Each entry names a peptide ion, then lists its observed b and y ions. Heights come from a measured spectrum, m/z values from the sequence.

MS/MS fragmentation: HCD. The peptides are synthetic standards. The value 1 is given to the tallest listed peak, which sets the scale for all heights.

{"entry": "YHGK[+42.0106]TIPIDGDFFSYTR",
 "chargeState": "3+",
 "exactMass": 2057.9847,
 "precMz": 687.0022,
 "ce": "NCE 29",
 "mz": [175.12,276.17,301.13,315.16,358.15,371.70,410.70,420.22,439.23,526.26,528.26,629.30,659.31,673.33,742.39,820.40,935.43,952.53,992.45,1107.47,1220.56,1239.60,1317.61],
 "intensity": [0.17,0.03,0.12,0.03,0.03,0.05,0.02,0.11,0.12,0.47,0.13,0.28,0.38,0.61,1.00,0.33,0.13,0.07,0.32,0.75,0.11,0.10,0.19],
 "label": ["y1","y2","b2","b5^2","b3","b6^2","y6^2","b7^2","y3","y4","b4","b5","y11^2","y5","b6","y6","y7","b8","y8","y9","y10","b11","y11"]}

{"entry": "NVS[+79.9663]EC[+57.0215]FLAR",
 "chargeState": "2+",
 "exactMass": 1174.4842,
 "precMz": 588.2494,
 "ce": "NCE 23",
 "mz": [175.12,214.12,246.16,359.24,381.12,506.31,510.16,531.23,666.34,670.19,795.38,817.26,930.34,962.38],
 "intensity": [0.11,0.43,0.15,0.07,0.06,0.11,0.02,0.22,0.18,0.03,0.14,0.02,0.03,1.00],
 "label": ["y1","b2","y2","y3","b3","y4","b4","y8^2","y5","b5","y6","b6","b7","y7"]}

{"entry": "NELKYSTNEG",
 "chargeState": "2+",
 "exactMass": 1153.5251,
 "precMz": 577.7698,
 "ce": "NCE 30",
 "mz": [205.08,244.09,319.12,357.18,420.17,475.73,485.27,507.20,540.25,648.34,670.27,735.37,798.36,836.41,911.45,950.46,1040.49],
 "intensity": [0.12,1.00,0.07,0.33,0.04,0.02,0.03,0.02,0.06,0.11,0.05,0.07,0.25,0.22,0.42,0.18,0.02],
 "label": ["y2","b2","y3","b3","y4","b8^2","b4","y5","b9^2","b5","y6","b6","y7","b7","y8","b8","y9"]}

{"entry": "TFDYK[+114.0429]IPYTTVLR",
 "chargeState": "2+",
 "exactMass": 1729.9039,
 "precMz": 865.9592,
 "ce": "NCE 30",
 "mz": [175.12,249.12,288.20,364.15,488.32,527.21,589.37,684.39,769.35,849.48,882.44,962.57,1204.70,1367.77,1482.80],
 "intensity": [0.03,0.04,0.01,0.16,0.02,0.03,0.02,0.02,0.10,1.00,0.10,0.32,0.10,0.02,0.03],
 "label": ["y1","b2","y2","b3","y4","b4","y5","y10^2","b5","y7","b6","y8","y9","y10","y11"]}

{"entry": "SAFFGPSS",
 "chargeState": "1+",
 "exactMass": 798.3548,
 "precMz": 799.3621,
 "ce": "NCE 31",
 "mz": [159.08,193.08,290.13,306.14,347.16,453.21,494.22,510.23,641.29],
 "intensity": [0.07,0.09,1.00,0.44,0.54,0.04,0.21,0.06,0.05],
 "label": ["b2","y2","y3","b3","y4","b4","y5","b5","y6"]}

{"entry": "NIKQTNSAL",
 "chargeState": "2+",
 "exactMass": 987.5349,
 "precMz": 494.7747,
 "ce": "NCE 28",
 "mz": [132.10,203.14,228.13,350.19,393.71,484.29,585.34,699.38,761.42,786.41,857.45],
 "intensity": [0.97,0.61,0.55,0.25,0.92,0.16,0.22,0.28,1.00,0.50,0.30],
 "label": ["y1","y2","b2","b6^2","b7^2","b4","b5","b6","y7","b7","b8"]}

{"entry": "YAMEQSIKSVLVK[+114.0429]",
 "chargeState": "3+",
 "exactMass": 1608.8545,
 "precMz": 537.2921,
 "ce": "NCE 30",
 "mz": [235.11,261.16,360.22,366.15,473.31,495.19,519.75,558.34,569.28,622.86,623.25,625.83,659.41,675.36,688.38,710.28,723.90,787.50,823.37,900.59,987.62,1038.49,1137.56,1250.64],
 "intensity": [0.48,1.00,0.38,0.03,0.10,0.02,0.05,0.03,0.02,0.05,0.02,0.04,0.02,0.03,0.11,0.02,0.07,0.06,0.03,0.03,0.06,0.05,0.06,0.06],
 "label": ["b2","y1","y2","b3","y3","b4","b9^2","y9^2","b10^2","y10^2","b5","b11^2","y5","b12^2","y11^2","b6","y12^2","y6","b7","y7","y8","b9","b10","b11"]}

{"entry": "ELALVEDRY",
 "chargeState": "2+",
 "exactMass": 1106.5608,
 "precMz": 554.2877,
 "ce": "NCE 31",
 "mz": [182.08,243.13,314.17,338.18,341.16,397.71,427.26,453.21,582.25,681.32,794.40,865.44,978.53],
 "intensity": [0.10,0.41,0.34,0.16,0.04,0.03,0.05,0.23,0.78,1.00,0.40,0.58,0.01],
 "label": ["y1","b2","b3","y2","y5^2","y6^2","b4","y3","y4","y5","y6","y7","y8"]}